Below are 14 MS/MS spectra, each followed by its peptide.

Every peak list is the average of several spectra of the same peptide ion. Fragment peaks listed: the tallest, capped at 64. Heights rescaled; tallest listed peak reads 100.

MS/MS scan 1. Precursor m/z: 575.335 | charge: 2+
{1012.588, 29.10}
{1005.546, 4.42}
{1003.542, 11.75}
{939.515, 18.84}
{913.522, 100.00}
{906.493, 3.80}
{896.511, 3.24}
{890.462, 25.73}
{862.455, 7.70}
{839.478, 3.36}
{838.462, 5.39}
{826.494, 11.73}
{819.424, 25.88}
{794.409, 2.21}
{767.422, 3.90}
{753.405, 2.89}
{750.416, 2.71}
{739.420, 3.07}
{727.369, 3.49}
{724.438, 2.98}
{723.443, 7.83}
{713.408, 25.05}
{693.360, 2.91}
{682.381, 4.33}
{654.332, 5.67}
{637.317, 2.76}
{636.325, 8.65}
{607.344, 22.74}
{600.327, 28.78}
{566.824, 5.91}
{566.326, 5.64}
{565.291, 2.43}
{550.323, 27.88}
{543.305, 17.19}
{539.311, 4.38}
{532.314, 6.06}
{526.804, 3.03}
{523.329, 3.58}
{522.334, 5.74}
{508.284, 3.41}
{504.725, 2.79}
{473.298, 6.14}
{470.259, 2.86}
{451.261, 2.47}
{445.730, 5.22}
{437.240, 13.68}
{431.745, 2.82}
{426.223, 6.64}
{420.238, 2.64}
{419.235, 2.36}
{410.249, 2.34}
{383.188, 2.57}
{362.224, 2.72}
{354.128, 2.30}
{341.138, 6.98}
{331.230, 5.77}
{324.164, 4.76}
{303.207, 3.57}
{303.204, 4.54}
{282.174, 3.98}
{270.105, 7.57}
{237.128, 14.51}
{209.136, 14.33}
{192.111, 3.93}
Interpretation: HVSLLGPDAIK
Conf.: 99%
Peak identities: 209.14 [a2]; 237.13 [b2]; 270.11 [internal-GPD]; 324.16 [b3]; 331.23 [y3]; 341.14 [internal-GPDA]; 383.19 [internal-LGPD]; 419.24 [b4-H2O]; 437.24 [b4]; 445.73 [b9++]; 522.33 [a5]; 523.33 [a5 13C]; 532.31 [b5-H2O]; 543.31 [y5]; 550.32 [b5]; 566.33 [parent-H2O++]; 566.82 [parent-H2O++ 13C]; 600.33 [y6]; 607.34 [b6]; 713.41 [y7]; 819.42 [b8]; 826.49 [y8]; 862.46 [a9]; 890.46 [b9]; 896.51 [y9-NH3]; 913.52 [y9]; 1003.54 [b10]; 1012.59 [y10]

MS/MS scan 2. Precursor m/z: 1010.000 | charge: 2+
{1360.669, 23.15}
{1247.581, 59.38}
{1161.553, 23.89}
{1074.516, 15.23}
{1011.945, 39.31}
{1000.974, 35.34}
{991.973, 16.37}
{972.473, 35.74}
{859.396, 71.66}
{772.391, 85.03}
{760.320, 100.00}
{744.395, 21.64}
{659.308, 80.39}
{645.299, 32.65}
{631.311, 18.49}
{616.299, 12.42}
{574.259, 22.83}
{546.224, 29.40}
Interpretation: GVTC(cam)QLISSTLVDANNGNR
Conf.: 90%
Peak identities: 546.22 [b5]; 574.26 [y5]; 631.31 [a6]; 645.30 [y6]; 659.31 [b6]; 744.40 [a7]; 760.32 [y7]; 772.39 [b7]; 859.40 [y8]; 972.47 [y9]; 1000.97 [parent-H2O++]; 1247.58 [y12]; 1360.67 [y13]

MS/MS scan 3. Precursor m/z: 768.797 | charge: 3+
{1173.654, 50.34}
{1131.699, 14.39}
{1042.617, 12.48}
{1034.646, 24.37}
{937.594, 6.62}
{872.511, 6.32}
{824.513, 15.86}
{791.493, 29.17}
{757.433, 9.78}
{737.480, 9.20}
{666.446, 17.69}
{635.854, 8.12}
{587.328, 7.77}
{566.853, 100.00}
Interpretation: KPPIEILPPGMPPLSAPPIVIK
Conf.: 90%
Peak identities: 587.33 [b11++]; 635.85 [b12++]; 666.45 [y6]; 737.48 [y7]; 757.43 [y15++]; 791.49 [b7]; 824.51 [y8]; 937.59 [y9]; 1034.65 [y10]; 1042.62 [b10]; 1131.70 [y11]; 1173.65 [b11]

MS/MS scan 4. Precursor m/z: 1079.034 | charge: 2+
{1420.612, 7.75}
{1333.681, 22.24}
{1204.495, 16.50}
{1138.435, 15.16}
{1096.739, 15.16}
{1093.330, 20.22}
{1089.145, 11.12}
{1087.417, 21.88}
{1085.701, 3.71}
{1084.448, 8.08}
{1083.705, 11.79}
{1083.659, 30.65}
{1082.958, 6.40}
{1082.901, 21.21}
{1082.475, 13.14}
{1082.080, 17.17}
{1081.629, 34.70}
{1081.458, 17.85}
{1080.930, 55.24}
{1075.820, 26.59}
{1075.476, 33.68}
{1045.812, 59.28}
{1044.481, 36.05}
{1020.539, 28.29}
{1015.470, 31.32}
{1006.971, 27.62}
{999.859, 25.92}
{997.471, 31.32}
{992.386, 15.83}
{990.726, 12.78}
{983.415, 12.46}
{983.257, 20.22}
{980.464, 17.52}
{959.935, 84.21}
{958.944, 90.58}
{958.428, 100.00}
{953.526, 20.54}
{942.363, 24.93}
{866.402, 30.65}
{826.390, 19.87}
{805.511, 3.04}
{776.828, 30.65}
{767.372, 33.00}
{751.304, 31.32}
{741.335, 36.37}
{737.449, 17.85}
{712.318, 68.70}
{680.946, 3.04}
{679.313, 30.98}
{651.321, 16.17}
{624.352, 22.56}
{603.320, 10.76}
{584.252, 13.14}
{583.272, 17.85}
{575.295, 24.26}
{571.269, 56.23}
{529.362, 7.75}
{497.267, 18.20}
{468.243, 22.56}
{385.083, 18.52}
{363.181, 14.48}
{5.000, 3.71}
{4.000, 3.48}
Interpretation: KLPGEVISEEYSLEYGTDK
Conf.: 90%
Peak identities: 363.18 [y3]; 468.24 [b9-H2O++]; 583.27 [y5]; 624.35 [b6]; 712.32 [y6]; 737.45 [b7]; 767.37 [y13++]; 953.53 [b9]; 958.43 [y17++]; 958.94 [y17++ 13C]; 997.47 [b18-NH3++]; 1075.48 [y9]; 1204.50 [y10]; 1420.61 [y12]

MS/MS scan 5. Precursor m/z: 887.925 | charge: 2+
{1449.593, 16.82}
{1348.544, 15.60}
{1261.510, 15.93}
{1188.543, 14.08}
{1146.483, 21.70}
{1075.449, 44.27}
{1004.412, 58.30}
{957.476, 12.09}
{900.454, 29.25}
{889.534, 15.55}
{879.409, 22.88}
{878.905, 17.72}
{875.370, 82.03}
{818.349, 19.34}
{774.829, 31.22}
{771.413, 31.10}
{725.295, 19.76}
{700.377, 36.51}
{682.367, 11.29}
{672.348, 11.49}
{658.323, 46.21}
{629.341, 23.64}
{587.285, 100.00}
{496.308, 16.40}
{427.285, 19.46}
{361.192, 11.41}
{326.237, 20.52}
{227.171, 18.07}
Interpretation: ILVTSDAAEGC(cam)APEWR
Conf.: 99%
Peak identities: 227.17 [b2]; 326.24 [b3]; 361.19 [y2]; 427.29 [b4]; 496.31 [b5-H2O]; 587.29 [y4]; 629.34 [b6]; 658.32 [y5]; 682.37 [b7-H2O]; 700.38 [b7]; 725.30 [y13++]; 771.41 [b8]; 774.83 [y14++]; 818.35 [y6]; 875.37 [y7]; 878.91 [parent-H2O++]; 879.41 [parent-H2O++ 13C]; 900.45 [b9]; 957.48 [b10]; 1004.41 [y8]; 1075.45 [y9]; 1146.48 [y10]; 1188.54 [b12]; 1261.51 [y11]; 1348.54 [y12]; 1449.59 [y13]

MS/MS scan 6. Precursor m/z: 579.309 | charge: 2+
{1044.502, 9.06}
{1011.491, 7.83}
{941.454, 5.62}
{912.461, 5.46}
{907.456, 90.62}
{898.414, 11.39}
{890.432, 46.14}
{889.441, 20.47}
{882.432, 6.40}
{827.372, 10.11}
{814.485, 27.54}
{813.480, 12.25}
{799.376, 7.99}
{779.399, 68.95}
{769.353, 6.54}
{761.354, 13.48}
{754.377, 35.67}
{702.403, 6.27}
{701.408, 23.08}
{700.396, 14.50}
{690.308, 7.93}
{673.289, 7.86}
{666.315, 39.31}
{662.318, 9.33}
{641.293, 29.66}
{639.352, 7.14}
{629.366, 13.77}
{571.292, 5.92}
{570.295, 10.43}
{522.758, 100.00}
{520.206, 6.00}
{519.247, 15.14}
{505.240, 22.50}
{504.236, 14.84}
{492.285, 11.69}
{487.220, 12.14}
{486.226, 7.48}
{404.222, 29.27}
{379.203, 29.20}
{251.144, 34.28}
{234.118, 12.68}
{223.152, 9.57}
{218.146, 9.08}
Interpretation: IHQIFDWAK
Conf.: 99%
Peak identities: 218.15 [y2]; 223.15 [a2]; 251.14 [b2]; 379.20 [b3]; 404.22 [y3]; 492.29 [b4]; 504.24 [internal-QIFD]; 519.25 [y4]; 520.21 [internal-FDWA]; 522.76 [y8++]; 570.30 [parent-H2O++]; 639.35 [b5]; 666.32 [y5]; 754.38 [b6]; 779.40 [y6]; 889.44 [y7-H2O]; 890.43 [y7-NH3]; 907.46 [y7]; 1011.49 [b8]; 1044.50 [y8]

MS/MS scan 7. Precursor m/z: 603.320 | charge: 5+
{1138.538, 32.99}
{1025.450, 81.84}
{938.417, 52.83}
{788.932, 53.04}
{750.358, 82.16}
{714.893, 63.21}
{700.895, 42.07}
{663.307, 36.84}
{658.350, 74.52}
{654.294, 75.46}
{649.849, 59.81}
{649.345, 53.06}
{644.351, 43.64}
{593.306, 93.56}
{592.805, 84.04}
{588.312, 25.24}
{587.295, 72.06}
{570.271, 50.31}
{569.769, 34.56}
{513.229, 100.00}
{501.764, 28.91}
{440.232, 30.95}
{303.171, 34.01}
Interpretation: KVFSAHFGQLSIIFLWLSGMYFHGAR
Conf.: 90%
Peak identities: 303.17 [y3]; 440.23 [y4]; 513.23 [y9++]; 569.77 [y10++]; 570.27 [y5-NH3]; 587.30 [y5]; 592.81 [b11-H2O++]; 593.31 [b11-NH3++]; 649.35 [b12-H2O++]; 649.85 [b12-H2O++ 13C]; 654.29 [y11-NH3++]; 658.35 [b12++]; 714.89 [b13++]; 750.36 [y6]; 938.42 [y8]; 1025.45 [y9]; 1138.54 [y10]

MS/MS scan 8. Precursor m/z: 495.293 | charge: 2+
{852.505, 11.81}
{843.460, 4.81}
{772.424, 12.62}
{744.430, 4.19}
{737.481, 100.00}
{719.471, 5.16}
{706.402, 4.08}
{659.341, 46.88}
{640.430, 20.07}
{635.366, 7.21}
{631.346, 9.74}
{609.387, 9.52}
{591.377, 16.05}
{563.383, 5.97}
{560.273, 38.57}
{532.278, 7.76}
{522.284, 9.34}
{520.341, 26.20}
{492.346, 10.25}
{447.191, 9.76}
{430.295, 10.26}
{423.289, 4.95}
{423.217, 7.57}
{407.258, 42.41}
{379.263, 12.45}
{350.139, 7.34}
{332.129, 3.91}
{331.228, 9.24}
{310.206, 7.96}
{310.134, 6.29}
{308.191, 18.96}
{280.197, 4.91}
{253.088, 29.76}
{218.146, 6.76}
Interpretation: HDPPIVLAK
Conf.: 99%
Peak identities: 218.15 [y2]; 253.09 [b2]; 308.19 [internal-PPI]; 310.13 [internal-DPP]; 310.21 [internal-PIV]; 331.23 [y3]; 332.13 [b3-H2O]; 350.14 [b3]; 407.26 [internal-PPIV]; 423.22 [internal-DPPI]; 423.29 [internal-PIVL]; 430.30 [y4]; 447.19 [b4]; 520.34 [internal-PPIVL]; 532.28 [a5]; 560.27 [b5]; 591.38 [internal-PPIVLA]; 631.35 [a6]; 640.43 [y6]; 659.34 [b6]; 737.48 [y7]; 744.43 [a7]; 772.42 [b7]; 843.46 [b8]; 852.51 [y8]

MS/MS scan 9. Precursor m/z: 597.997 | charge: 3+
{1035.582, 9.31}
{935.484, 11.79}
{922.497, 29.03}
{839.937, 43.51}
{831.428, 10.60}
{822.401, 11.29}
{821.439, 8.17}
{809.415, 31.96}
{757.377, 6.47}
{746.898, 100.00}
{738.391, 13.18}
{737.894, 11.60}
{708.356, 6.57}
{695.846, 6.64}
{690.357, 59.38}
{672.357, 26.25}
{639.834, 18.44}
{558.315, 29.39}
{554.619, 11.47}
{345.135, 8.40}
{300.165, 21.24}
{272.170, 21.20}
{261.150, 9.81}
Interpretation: IWLTNEIIHNPTVNK
Conf.: 99%
Peak identities: 261.15 [y2]; 272.17 [a2]; 300.17 [b2]; 345.14 [internal-TNE]; 558.32 [y5]; 639.83 [y11++]; 672.36 [y6]; 690.36 [y12++]; 708.36 [b12-NH3++]; 737.89 [y13-H2O++]; 738.39 [y13-NH3++]; 746.90 [y13++]; 757.38 [b6]; 809.42 [y7]; 831.43 [y14-NH3++]; 839.94 [y14++]; 922.50 [y8]; 1035.58 [y9]

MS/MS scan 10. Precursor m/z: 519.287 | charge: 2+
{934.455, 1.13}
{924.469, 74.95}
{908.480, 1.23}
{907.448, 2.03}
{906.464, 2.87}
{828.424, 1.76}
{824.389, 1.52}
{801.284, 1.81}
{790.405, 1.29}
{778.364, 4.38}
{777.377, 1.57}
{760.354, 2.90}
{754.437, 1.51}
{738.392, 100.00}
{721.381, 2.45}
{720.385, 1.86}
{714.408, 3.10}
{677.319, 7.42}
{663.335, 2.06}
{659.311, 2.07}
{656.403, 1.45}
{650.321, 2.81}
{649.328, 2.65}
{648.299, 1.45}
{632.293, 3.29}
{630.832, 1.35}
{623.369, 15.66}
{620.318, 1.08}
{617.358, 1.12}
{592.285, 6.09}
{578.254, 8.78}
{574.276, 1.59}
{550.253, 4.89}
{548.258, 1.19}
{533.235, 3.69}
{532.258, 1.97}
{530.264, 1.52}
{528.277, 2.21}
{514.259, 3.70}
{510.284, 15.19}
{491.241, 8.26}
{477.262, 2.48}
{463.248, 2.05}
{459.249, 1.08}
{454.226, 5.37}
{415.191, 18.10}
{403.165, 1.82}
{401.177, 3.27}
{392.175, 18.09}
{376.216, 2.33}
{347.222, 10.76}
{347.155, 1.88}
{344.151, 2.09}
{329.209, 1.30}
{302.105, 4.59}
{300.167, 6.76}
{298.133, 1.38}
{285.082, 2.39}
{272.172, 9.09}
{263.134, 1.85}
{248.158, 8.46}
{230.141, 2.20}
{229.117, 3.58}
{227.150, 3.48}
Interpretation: IWDLYVTK
Conf.: 99%
Peak identities: 229.12 [internal-DL]; 248.16 [y2]; 263.13 [internal-YV]; 272.17 [a2]; 300.17 [b2]; 302.11 [internal-WD]; 329.21 [y3-H2O]; 347.22 [y3]; 376.22 [internal-LYV]; 392.18 [internal-DLY]; 415.19 [b3]; 454.23 [y7-NH3++]; 477.26 [internal-LYVT]; 491.24 [internal-DLYV]; 510.28 [y4]; 528.28 [b4]; 578.25 [internal-WDLY]; 623.37 [y5]; 720.39 [y6-H2O]; 738.39 [y6]; 790.41 [b6]; 906.46 [y7-H2O]; 907.45 [y7-NH3]; 924.47 [y7]

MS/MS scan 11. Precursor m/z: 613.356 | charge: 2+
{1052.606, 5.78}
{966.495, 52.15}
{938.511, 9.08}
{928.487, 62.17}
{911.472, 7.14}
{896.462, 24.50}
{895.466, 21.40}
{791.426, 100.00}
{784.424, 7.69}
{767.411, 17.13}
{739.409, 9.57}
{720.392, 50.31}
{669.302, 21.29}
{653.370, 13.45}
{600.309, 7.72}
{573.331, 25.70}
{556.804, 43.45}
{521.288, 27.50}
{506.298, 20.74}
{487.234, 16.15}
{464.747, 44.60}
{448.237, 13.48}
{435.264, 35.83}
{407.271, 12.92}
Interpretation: IALHAFNQAIK
Conf.: 99%
Peak identities: 407.27 [a4]; 435.26 [b4]; 448.24 [b8++]; 464.75 [y8++]; 506.30 [b5]; 521.29 [y9++]; 556.80 [y10++]; 573.33 [y5]; 653.37 [b6]; 720.39 [y6]; 739.41 [a7]; 767.41 [b7]; 791.43 [y7]; 895.47 [b8]; 896.46 [b8 13C]; 911.47 [y8-NH3]; 928.49 [y8]; 938.51 [a9]; 966.50 [b9]

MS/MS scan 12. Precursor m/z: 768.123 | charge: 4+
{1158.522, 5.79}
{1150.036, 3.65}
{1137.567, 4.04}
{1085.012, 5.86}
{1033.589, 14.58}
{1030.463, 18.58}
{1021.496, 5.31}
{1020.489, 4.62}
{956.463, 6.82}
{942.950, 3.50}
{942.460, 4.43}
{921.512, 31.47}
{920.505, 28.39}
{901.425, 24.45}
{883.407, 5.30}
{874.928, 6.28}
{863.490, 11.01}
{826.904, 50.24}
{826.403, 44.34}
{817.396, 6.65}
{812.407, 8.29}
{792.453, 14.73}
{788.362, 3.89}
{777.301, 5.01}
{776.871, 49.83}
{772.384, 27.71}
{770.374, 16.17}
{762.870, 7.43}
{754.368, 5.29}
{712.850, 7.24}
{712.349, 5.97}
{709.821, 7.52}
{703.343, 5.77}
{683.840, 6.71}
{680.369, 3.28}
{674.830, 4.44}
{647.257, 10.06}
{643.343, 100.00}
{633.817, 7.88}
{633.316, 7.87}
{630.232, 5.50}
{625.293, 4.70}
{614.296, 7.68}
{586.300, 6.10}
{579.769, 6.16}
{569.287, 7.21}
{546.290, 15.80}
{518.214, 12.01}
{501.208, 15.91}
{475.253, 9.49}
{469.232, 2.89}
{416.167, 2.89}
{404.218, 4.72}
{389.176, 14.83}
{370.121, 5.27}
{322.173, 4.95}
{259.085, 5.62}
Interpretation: GVFHAFEHLVQTGEVPYQEEEPAASAAR
Conf.: 99%
Peak identities: 259.09 [internal-EE]; 322.17 [y7++]; 389.18 [internal-PYQ]; 404.22 [y4]; 416.17 [internal-QTGE]; 469.23 [internal-PAASAA]; 475.25 [y5]; 518.21 [internal-PYQE]; 546.29 [y6]; 569.29 [b10++]; 579.77 [y11++]; 633.32 [b11++]; 633.82 [b11++ 13C]; 643.34 [y7]; 647.26 [internal-PYQEE]; 674.83 [b12-H2O++]; 683.84 [b12++]; 703.34 [b13-H2O++]; 709.82 [y13++]; 712.35 [b13++]; 712.85 [b13++ 13C]; 754.37 [y8-H2O]; 772.38 [y8]; 776.87 [b14++]; 788.36 [b7]; 817.40 [b15-H2O++]; 826.40 [b15++]; 826.90 [b15++ 13C]; 874.93 [b16++]; 883.41 [y9-H2O]; 901.43 [y9]; 956.46 [b17++]; 1020.49 [b18++]; 1030.46 [y10]; 1085.01 [b19++]; 1137.57 [b10]; 1158.52 [y11]

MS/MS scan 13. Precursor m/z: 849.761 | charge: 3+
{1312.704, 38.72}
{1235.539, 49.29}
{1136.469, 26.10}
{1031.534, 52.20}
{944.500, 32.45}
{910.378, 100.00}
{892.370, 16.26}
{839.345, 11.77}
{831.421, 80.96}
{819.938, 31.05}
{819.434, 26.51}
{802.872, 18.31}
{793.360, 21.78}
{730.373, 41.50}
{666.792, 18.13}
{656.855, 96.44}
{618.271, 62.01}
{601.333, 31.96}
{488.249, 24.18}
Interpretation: HDVPESSSAPEVPALSLTEIQNAR
Conf.: 90%
Peak identities: 488.25 [y4]; 601.33 [y5]; 618.27 [b12++]; 656.86 [y12++]; 666.79 [b13++]; 730.37 [y6]; 793.36 [b16-H2O++]; 819.43 [y15++]; 819.94 [y15++ 13C]; 831.42 [y7]; 839.35 [b8]; 892.37 [b9-H2O]; 910.38 [b9]; 944.50 [y8]; 1031.53 [y9]; 1136.47 [b11]; 1235.54 [b12]; 1312.70 [y12]

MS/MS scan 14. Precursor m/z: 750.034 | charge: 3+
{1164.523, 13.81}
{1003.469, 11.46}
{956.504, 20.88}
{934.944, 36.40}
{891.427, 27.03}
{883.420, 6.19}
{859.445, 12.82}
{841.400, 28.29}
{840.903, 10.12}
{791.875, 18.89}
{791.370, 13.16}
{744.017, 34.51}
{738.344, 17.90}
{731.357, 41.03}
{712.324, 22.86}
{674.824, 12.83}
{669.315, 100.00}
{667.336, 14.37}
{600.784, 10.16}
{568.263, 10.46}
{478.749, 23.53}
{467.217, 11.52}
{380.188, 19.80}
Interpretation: LEHSTVSFFDEPKPETAASR
Conf.: 90%
Peak identities: 380.19 [b3]; 467.22 [b4]; 478.75 [y9++]; 568.26 [b5]; 600.78 [y11++]; 667.34 [b6]; 669.32 [y18+++]; 712.32 [y19+++]; 731.36 [y7]; 744.02 [parent-H2O+++]; 791.37 [y14++]; 791.88 [y14++ 13C]; 840.90 [y15++]; 859.45 [y8]; 883.42 [b8-H2O]; 891.43 [y16++]; 934.94 [y17++]; 956.50 [y9]; 1003.47 [y18++]

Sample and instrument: Species of origin: Zea mays. Fragmentation method: CID.